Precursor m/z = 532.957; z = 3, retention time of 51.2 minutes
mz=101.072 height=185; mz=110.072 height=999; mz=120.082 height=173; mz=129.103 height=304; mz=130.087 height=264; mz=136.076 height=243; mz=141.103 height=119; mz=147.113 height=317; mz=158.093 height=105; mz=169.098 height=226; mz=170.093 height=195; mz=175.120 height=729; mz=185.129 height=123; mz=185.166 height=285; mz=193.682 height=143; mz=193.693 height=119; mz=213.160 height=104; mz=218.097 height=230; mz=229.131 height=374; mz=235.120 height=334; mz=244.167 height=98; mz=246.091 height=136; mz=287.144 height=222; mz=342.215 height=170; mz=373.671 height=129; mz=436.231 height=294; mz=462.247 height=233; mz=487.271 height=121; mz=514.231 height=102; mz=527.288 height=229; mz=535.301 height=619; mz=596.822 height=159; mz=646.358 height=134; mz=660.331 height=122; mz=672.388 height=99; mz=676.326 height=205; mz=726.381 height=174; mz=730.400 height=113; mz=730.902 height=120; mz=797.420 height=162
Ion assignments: 147.11 is y1 +K | 726.38 is y6 | 797.42 is y7 +A | 596.82 is y11^2+ | 646.36 is y12^2+ +V | 730.40 is y14^2+ +PA | 487.27 is y14^3+ | 235.12 is b2 +HP | 462.25 is b5 +AVG | 672.39 is b7 +PI | 129.10 is y1-H2O | 130.09 is y1-NH3 | 660.33 is b13-H2O^2+ | 527.29 is p-NH3^3+ | 101.07 is imm. Q | 110.07 is imm. H | 730.90 is y14^2+ M+1
Candidate: HPAVGPIQAHQ[Deamidated]EALK
Assignment confidence: near certain
PTMs: deamidation on Q11
Elemental formula: C71H113N21O21
Calculated monoisotopic mass: 1595.8420 Da
Intensity explained: 44%
Bonds covered: 9 of 14
Measured neutral mass: 1595.849 Da
Order taken from the database: P6-I7, H10-L14

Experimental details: Material from Homo sapiens was analysed. Sample details: material: saliva; clinical group: healthy. Digestion enzyme: trypsin. Fragmentation was done with HCD.